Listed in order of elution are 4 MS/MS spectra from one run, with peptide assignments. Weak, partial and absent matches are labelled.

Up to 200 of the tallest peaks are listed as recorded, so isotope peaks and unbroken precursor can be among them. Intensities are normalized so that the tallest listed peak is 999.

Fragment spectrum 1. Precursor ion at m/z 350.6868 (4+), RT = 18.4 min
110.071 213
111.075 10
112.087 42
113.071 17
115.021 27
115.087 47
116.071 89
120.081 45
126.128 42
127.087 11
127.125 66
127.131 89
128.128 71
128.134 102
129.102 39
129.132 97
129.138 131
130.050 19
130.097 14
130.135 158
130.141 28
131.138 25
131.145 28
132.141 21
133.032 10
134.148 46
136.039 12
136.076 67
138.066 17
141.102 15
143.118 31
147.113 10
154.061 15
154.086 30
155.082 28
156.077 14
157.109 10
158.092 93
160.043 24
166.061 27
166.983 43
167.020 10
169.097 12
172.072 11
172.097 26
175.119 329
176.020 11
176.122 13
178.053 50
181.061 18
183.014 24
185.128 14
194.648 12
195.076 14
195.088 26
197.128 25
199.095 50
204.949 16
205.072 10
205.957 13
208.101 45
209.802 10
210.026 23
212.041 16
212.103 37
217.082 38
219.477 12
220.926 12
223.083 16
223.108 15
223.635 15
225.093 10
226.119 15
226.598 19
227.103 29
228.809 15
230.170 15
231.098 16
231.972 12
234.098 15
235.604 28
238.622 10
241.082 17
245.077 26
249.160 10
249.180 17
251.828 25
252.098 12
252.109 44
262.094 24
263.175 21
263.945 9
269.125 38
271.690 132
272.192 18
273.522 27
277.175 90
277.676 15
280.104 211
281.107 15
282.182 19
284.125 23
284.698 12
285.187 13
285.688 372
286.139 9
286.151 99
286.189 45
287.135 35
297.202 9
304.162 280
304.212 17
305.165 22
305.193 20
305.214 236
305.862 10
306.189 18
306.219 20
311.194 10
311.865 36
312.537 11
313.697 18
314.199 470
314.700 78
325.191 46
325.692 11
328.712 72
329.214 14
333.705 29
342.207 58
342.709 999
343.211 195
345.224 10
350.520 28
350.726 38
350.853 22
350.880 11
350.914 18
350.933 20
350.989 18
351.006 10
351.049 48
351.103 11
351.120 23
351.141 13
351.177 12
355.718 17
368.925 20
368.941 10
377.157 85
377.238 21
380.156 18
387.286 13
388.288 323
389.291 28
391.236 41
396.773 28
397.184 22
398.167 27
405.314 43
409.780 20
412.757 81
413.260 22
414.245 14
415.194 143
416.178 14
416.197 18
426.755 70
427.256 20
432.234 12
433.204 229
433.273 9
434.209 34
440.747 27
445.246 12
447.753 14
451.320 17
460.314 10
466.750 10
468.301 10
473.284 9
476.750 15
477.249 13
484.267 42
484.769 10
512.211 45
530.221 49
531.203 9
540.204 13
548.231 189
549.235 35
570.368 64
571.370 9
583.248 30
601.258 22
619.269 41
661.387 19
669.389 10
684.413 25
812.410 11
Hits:
  [TMTpro]-KHGGPADEER (confidence 0.75)
  K[TMTpro]HGGPADEER (confidence 0.20)
Same sequence; the site is what is uncertain.
Observed mass: 1398.718 Da
Peak annotations for the leading candidate:
mz,ion
175.119,y1
304.162,y2
433.204,y3
548.231,y4
619.269,y5
570.368,b2
285.688,b2 2+
314.199,b3 2+
209.802,b3 3+
684.413,b4
342.709,b4 2+
228.809,b4 3+
391.236,b5 2+
426.755,b6 2+
484.267,b7 2+
157.109,y1-H2O
158.092,y1-NH3
286.151,y2-H2O
287.135,y2-NH3
415.194,y3-H2O
416.178,y3-NH3
208.101,y3-H2O 2+
530.221,y4-H2O
531.203,y4-NH3
601.258,y5-H2O
277.175,b2-NH3 2+
305.193,b3-H2O 2+
333.705,b4-H2O 2+
405.314,a1
127.087,int. GP-CO
141.102,int. PA-CO
155.082,int. GP
169.097,int. PA
195.088,int. HG
212.103,int. GGP
217.082,int. DE-CO
226.119,int. GPA
245.077,int. DE
252.109,int. HGG
284.125,int. PAD
110.071,imm. H
112.087,imm. R-NH3
305.214,cleaved tag
126.128,reporter
127.125,reporter
127.131,reporter
128.128,reporter
128.134,reporter
129.132,reporter
129.138,reporter
130.135,reporter
130.141,reporter
131.138,reporter
131.145,reporter
132.141,reporter
134.148,reporter
111.075,imm. H isotope
176.122,y1 isotope
277.676,b2-NH3 2+ isotope
286.189,b2 2+ isotope
305.165,y2 isotope
306.219,cleaved tag isotope
314.700,b3 2+ isotope
343.211,b4 2+ isotope
416.197,y3-H2O isotope
427.256,b6 2+ isotope
434.209,y3 isotope
484.769,b7 2+ isotope
549.235,y4 isotope
571.370,b2 isotope

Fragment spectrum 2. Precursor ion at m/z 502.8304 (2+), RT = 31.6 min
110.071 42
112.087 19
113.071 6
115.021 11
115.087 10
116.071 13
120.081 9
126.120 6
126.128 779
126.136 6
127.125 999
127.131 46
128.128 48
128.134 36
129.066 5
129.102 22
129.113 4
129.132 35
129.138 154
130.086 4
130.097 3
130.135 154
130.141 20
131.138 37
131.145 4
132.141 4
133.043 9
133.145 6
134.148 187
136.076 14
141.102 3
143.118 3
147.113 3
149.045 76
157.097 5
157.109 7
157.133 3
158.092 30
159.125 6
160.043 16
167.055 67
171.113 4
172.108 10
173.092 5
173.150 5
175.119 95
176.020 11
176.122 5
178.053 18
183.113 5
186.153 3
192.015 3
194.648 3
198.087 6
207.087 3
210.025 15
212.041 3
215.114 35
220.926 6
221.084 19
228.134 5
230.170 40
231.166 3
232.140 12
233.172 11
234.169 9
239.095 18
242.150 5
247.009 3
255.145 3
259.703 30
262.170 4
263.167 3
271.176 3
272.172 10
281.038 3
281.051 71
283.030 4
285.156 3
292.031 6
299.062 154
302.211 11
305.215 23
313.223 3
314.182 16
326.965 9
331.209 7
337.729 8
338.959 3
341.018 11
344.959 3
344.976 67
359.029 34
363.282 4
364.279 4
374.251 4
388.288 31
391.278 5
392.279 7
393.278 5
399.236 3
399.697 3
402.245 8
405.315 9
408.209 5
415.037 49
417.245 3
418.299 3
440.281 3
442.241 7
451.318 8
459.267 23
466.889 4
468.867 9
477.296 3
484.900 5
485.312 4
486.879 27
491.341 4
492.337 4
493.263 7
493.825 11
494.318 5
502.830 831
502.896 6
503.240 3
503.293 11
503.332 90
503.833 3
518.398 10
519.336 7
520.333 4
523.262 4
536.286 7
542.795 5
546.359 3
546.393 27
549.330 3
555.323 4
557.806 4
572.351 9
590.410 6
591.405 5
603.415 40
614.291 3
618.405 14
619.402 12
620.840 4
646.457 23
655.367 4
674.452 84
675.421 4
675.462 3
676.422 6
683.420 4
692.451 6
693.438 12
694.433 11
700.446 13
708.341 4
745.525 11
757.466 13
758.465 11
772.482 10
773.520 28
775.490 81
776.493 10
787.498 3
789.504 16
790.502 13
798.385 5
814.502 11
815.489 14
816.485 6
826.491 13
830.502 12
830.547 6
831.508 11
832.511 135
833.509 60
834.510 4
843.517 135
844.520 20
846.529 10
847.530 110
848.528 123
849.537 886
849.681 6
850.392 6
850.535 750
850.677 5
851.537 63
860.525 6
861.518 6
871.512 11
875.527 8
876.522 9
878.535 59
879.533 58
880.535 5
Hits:
  K[TMTpro]IGAVGR (confidence 0.75)
  [TMTpro]-KIGAVGR (confidence 0.10)
Same sequence; the site is what is uncertain.
Observed mass: 1003.646 Da
Peak annotations for the leading candidate:
mz,ion
175.119,y1
232.140,y2
331.209,y3
402.245,y4
459.267,y5
572.351,y6
546.393,b2
603.415,b3
674.452,b4
337.729,b4 2+
773.520,b5
830.547,b6
157.109,y1-H2O
158.092,y1-NH3
215.114,y2-NH3
314.182,y3-NH3
442.241,y5-NH3
555.323,y6-NH3
405.315,a1
518.398,a2
646.457,a4
745.525,a5
493.825,parent-H2O 2+
494.318,parent-NH3 2+
502.830,parent 2+
112.087,imm. R-NH3
129.113,imm. R
305.215,cleaved tag
126.120,reporter
126.128,reporter
126.136,reporter
127.125,reporter
127.131,reporter
128.128,reporter
128.134,reporter
129.132,reporter
129.138,reporter
130.135,reporter
130.141,reporter
131.138,reporter
131.145,reporter
132.141,reporter
133.145,reporter
134.148,reporter
176.122,y1 isotope
675.462,b4 isotope

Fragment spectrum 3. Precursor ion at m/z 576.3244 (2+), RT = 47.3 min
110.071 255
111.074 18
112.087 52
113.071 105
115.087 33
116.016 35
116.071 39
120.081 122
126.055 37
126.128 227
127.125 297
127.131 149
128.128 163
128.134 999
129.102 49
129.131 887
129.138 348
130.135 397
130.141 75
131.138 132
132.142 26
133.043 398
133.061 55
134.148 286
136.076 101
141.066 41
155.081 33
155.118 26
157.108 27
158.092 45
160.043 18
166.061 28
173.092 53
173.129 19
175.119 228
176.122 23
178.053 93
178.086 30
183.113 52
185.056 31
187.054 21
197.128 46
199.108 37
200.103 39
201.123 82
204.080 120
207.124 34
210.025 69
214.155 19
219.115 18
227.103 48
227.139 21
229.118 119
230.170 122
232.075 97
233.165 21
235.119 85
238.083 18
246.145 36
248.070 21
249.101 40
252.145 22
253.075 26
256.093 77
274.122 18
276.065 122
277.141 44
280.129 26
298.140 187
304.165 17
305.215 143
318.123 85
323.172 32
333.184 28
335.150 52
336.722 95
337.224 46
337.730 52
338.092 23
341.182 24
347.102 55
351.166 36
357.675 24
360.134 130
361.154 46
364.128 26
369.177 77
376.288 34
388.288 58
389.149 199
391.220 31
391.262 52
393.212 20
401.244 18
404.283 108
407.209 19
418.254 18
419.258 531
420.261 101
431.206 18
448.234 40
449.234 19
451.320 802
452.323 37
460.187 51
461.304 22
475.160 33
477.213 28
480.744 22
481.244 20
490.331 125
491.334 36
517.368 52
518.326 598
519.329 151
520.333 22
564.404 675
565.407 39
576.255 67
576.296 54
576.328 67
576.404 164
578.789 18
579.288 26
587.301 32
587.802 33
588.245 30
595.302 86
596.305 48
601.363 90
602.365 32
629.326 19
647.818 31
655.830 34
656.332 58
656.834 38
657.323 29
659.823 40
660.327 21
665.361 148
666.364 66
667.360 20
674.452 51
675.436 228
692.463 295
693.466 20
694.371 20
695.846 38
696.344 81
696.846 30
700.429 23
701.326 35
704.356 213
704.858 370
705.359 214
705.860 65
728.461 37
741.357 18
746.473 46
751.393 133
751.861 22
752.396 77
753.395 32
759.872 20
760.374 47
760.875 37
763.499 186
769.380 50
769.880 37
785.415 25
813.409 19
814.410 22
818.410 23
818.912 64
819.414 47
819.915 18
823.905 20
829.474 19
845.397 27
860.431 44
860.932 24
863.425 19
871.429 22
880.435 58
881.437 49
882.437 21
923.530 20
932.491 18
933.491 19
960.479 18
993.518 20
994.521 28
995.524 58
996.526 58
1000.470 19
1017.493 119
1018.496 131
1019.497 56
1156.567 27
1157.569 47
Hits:
  LDC[Carbamidomethyl]AQLK[TMTpro] (confidence 0.95)
Monoisotopic mass: 1150.6341 Da; Precursor error: +0.1 ppm; Explained intensity: 44%; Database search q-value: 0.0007; Observed mass: 1150.634 Da; Order not shown by the fragments: L1-D2
Peak annotations:
mz,ion
451.320,y1
564.404,y2
692.463,y3
763.499,y4
923.530,y5
229.118,b2
389.149,b3
460.187,b4
588.245,b5
701.326,b6
674.452,y3-H2O
675.436,y3-NH3
746.473,y4-NH3
201.123,a2
361.154,a3
576.328,parent 2+
347.102,int. DC[Carbamidomethyl]A
360.134,int. C[Carbamidomethyl]AQ
475.160,int. DC[Carbamidomethyl]AQ
133.043,imm. C(cam)
305.215,cleaved tag
126.128,reporter
127.125,reporter
127.131,reporter
128.128,reporter
128.134,reporter
129.131,reporter
129.138,reporter
130.135,reporter
130.141,reporter
131.138,reporter
132.142,reporter
134.148,reporter
452.323,y1 isotope
565.407,y2 isotope
693.466,y3 isotope

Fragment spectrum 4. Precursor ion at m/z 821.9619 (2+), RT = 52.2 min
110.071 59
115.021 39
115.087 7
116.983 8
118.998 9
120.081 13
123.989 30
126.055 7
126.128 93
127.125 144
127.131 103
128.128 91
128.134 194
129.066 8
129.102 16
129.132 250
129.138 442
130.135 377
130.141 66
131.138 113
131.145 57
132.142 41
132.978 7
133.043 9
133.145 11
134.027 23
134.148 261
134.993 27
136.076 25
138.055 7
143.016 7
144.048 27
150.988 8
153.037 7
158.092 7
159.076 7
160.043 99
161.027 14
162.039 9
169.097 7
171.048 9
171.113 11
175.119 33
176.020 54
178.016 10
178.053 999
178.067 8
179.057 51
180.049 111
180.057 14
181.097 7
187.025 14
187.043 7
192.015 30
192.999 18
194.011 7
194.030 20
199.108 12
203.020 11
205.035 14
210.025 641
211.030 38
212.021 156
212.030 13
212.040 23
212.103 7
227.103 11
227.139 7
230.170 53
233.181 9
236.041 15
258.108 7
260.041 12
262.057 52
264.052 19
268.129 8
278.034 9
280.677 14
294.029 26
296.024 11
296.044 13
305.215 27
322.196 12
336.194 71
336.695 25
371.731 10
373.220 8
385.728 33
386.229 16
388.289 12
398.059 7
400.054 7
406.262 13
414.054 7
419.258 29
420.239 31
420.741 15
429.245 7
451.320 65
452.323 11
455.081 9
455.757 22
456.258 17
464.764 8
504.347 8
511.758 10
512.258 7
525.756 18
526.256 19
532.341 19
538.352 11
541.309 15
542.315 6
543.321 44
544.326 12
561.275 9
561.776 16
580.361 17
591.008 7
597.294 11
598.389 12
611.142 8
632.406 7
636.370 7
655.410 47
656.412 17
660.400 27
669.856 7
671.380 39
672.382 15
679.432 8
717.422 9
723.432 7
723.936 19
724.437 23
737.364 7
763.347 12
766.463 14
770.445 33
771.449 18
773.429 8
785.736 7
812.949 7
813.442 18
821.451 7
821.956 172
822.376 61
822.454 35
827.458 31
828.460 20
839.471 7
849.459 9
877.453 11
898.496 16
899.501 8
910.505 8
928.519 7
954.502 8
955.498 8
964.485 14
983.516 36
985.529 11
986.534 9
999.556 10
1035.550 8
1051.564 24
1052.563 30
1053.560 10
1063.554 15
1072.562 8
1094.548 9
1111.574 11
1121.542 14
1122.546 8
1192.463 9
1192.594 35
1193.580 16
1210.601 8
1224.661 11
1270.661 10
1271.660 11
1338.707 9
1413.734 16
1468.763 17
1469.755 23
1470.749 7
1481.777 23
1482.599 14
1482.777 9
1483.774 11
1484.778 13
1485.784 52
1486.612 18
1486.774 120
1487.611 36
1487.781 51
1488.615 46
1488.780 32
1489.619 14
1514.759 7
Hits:
  [TMTpro]-NLQGC[Carbamidomethyl]SVEK[TMTpro] (confidence 0.80)
Observed mass: 1641.909 Da
Peak annotations:
mz,ion
451.320,y1
580.361,y2
679.432,y3
766.463,y4
983.516,y6
1111.574,y7
1224.661,y8
419.258,b1
532.341,b2
660.400,b3
717.422,b4
877.453,b5
964.485,b6
1063.554,b7
1192.594,b8
1094.548,y7-NH3
504.347,a2
632.406,a3
849.459,a5
812.949,parent-H2O 2+
813.442,parent-NH3 2+
821.956,parent 2+
133.043,imm. C(cam)
305.215,cleaved tag
126.128,reporter
127.125,reporter
127.131,reporter
128.128,reporter
128.134,reporter
129.132,reporter
129.138,reporter
130.135,reporter
130.141,reporter
131.138,reporter
131.145,reporter
132.142,reporter
133.145,reporter
134.148,reporter
452.323,y1 isotope
822.454,parent 2+ isotope

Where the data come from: The study's record names Acyrthosiphon pisum and Mus musculus. The sample: material: tissue membrane protein fraction (pooled TMT mix of six tissues); tmt channels: kidney, heart, brain, liver, brown adipose tissue, white adipose tissue (2 replicates each), tissue mixture; extract: SDC-ACE enriched de-palmitoylated peptides; method: TMTpro labelling, high pH RP fractionation, Orbitrap Exploris 480, HCD; fraction: high pH fraction 04. Enzymatic digestion was performed using trypsin. Fragmentation technique: HCD.